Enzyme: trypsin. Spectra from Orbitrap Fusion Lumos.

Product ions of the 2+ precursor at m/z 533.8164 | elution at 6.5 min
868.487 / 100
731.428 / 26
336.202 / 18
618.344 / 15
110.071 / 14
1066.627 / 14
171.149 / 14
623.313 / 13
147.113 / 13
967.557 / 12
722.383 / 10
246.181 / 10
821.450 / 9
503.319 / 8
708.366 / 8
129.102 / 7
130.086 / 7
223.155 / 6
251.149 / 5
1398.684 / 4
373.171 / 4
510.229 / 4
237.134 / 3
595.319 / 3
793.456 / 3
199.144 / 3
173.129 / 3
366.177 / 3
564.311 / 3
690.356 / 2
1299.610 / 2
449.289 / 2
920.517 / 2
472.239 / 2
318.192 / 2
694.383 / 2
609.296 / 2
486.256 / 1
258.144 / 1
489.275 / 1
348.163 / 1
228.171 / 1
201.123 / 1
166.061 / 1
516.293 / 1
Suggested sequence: VVHIDSGIVK
Confidence in the match: firm, 99%
Modifications: none
Molecular formula: C48H83N13O14
Calculated mass: 1065.6182 Da
Precursor error: +0.0 ppm
Intensity explained: 86%
Backbone bonds with an ion: 8 of 9
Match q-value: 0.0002
Precursor neutral mass: 1065.618 Da
Order not fixed by the main ion series: S6-G7
What each peak is: 147.113 (y1); 246.181 (y2); 503.319 (y5); 618.344 (y6); 731.428 (y7); 868.487 (y8); 967.557 (y9); 199.144 (b2); 336.202 (b3); 449.289 (b4); 564.311 (b5); 708.366 (b7); 821.450 (b8); 920.517 (b9); 129.102 (y1-H2O); 130.086 (y1-NH3); 228.171 (y2-H2O); 318.192 (b3-H2O); 690.356 (b7-H2O); 171.149 (a2); 793.456 (a8); 1066.627 (parent); 223.155 (internal-HI-CO); 237.134 (internal-VH); 251.149 (internal-HI); 258.144 (internal-SGI); 366.177 (internal-HID); 373.171 (internal-IDSG); 110.071 (imm H)